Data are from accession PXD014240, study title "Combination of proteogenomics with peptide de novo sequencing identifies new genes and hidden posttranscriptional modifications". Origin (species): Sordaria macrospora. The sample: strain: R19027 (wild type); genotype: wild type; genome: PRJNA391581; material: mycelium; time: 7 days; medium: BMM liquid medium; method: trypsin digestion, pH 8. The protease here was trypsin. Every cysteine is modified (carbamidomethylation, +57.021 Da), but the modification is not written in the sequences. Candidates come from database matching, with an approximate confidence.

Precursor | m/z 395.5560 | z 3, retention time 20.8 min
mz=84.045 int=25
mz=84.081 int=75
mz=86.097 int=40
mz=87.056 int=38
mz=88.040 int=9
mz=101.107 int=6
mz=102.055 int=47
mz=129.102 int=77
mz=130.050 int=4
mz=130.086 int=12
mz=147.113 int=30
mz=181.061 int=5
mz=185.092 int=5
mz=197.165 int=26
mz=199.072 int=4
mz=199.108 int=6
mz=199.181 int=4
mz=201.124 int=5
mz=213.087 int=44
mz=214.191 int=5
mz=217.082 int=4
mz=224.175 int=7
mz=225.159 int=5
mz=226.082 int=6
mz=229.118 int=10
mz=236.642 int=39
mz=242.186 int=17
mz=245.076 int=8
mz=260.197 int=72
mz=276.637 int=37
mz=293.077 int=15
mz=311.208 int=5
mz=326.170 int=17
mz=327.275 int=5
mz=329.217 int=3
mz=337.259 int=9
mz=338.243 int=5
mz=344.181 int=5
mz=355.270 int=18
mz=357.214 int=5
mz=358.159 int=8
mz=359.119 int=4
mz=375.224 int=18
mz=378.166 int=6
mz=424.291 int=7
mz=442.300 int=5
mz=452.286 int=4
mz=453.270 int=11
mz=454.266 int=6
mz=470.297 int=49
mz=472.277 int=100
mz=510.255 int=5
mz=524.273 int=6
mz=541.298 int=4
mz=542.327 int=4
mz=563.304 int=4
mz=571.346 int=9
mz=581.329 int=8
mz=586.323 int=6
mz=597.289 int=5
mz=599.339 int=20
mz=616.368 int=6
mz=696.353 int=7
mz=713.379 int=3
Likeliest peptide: KILDENPDLK
Assignment confidence: 0.99
Lower-ranked matches: -
Chemical formula: C52H89N13O18
Theoretical neutral mass: 1183.6449 Da
Error: +1.1 ppm
Intensity explained: 85%
Cleavages seen: 8 of 9
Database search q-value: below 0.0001
Protein's organism: Sordaria macrospora
Precursor neutral mass: 1183.646 Da
Stretches of unproven order: K1-I2
Peak annotations: 84.045 is imm. E-H2O, 84.081 is imm. K-NH3, 86.097 is imm. L/I, 87.056 is imm. N, 88.040 is imm. D, 101.107 is a(1), 102.055 is imm. E, 129.102 is y(1)-H2O, 130.086 is y(1)-NH3, 147.113 is y(1), 185.092 is int PD-CO, 201.124 is int LD-CO, 213.087 is int PD, 214.191 is a(2), 217.082 is int DE-CO, 224.175 is b(2)-H2O, 225.159 is b(2)-NH3, 229.118 is int LD, 236.642 is y(4)++, 242.186 is b(2), 245.076 is int DE, 260.197 is y(2), 326.170 is int PDL, 327.275 is a(3), 337.259 is b(3)-H2O, 338.243 is b(3)-NH3, 355.270 is b(3), 357.214 is y(3)-H2O, 358.159 is int LDE, 359.119 is int DEN, 375.224 is y(3), 442.300 is a(4), 452.286 is b(4)-H2O, 453.270 is b(4)-NH3, 454.266 is y(4)-H2O, 470.297 is b(4), 472.277 is y(4), 571.346 is a(5), 581.329 is b(5)-H2O, 586.323 is y(5), 599.339 is b(5), 696.353 is b(6)-NH3, 713.379 is b(6)